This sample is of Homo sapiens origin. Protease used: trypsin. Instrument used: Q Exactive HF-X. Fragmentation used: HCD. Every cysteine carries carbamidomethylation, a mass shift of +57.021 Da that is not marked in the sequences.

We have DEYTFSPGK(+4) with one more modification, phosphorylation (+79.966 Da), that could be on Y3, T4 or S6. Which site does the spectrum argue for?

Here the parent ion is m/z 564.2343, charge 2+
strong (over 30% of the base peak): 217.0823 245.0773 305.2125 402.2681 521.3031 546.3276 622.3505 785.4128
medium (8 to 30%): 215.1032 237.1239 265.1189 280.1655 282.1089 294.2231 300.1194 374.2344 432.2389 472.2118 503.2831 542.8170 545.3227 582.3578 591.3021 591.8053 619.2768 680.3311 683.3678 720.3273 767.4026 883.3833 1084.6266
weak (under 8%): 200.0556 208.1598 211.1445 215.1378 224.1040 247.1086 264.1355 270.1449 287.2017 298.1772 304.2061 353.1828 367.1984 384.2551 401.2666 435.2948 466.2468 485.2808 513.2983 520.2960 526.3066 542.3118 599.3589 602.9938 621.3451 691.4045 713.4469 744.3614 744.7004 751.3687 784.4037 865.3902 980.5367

The modification is located at S6, i.e. DEYTFS(ph)PGK(+4). When tested against y4 at 472.2118 and y5 at 619.2768, the placement at S6 holds and the placement at T4 does not. S6 fits y4 at 472.2118, y5 at 619.2768 and y6 at 720.3273; the alternative, Y3, fails to.

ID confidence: confident
Peak annotations: 208.1598 is y2 +GK(+4), 305.2125 is y3 +P, 472.2118 is y4 +S(ph), 619.2768 is y5 +F, 720.3273 is y6 +T, 883.3833 is y7 +Y, 245.0773 is b2 +DE, 287.2017 is y3-H2O, 374.2344 is y4-H3PO4, 521.3031 is y5-H3PO4, 622.3505 is y6-H3PO4, 785.4128 is y7-H3PO4, 217.0823 is a2, 237.1239 is int. YT-CO, 247.1086 is int. YT-H2O, 265.1189 is int. YT